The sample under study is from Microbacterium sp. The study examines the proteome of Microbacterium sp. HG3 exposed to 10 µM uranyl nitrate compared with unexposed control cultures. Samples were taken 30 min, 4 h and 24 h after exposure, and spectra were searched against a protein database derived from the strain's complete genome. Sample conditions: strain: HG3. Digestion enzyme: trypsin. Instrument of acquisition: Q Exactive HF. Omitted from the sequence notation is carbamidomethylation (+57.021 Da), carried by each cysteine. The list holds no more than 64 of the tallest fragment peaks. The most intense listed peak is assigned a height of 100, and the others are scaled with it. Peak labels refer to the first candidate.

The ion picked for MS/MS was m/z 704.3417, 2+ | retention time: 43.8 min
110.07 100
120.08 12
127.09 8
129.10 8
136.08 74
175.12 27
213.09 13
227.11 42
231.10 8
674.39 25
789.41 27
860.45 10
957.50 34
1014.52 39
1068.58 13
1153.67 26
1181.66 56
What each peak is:
ion	m/z
y1 +R	175.12
y6	674.39
y7 +D	789.41
y8 +A	860.45
y9 +P	957.50
y10 +G	1014.52
b2 +ET	231.10
b2-18	213.09
immonium Y	136.08
Leading candidate: ETYGPADGVTLER
Probability: 0.99
Could also be: n/a
Calculated monoisotopic mass: 1406.6678 Da | Precursor mass error: +0.8 ppm | Order not fixed by the main ion series: E1-T2, G8-E12